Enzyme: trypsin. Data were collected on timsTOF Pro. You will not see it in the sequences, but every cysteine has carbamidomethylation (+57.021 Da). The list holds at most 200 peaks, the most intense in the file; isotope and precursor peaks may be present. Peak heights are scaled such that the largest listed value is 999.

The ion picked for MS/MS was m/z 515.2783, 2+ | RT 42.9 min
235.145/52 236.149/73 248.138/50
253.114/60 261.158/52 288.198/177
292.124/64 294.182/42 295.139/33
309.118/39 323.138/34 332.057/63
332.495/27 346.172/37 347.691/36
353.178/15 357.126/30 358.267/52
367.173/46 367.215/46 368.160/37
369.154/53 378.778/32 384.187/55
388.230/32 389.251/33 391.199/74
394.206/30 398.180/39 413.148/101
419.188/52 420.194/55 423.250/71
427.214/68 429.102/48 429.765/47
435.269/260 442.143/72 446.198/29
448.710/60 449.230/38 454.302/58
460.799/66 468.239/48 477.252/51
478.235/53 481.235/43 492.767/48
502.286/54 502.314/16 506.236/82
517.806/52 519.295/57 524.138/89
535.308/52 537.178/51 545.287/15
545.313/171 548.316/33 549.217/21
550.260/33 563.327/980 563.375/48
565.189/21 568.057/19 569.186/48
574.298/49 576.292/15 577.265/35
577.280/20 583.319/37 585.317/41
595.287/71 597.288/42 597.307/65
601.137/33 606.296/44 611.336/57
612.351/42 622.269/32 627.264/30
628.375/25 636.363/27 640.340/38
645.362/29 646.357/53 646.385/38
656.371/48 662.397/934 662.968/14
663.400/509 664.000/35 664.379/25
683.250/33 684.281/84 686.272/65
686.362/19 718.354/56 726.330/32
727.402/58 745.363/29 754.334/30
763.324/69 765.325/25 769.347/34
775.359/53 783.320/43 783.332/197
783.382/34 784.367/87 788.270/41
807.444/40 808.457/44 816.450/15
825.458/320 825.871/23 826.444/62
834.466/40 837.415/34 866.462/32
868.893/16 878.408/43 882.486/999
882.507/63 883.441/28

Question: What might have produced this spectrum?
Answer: FGYVQFLR
Probability correct: 99%

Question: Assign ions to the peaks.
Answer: 261.16 = FL internal; 288.20 = y2; 368.16 = b3; 391.20 = YVQ internal; 435.27 = y3; 563.33 = y4; 577.28 = b5-H2O; 595.29 = b5; 645.36 = y5-NH3; 662.40 = y5; 663.40 = y5 isotope; 825.46 = y6; 882.49 = y7

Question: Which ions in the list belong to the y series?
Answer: y2, y3, y4, y5, y6 and y7.

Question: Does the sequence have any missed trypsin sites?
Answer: The peptide contains none.

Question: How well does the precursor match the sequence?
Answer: The theoretical m/z is 515.2795, which gives an error of -2.2 ppm.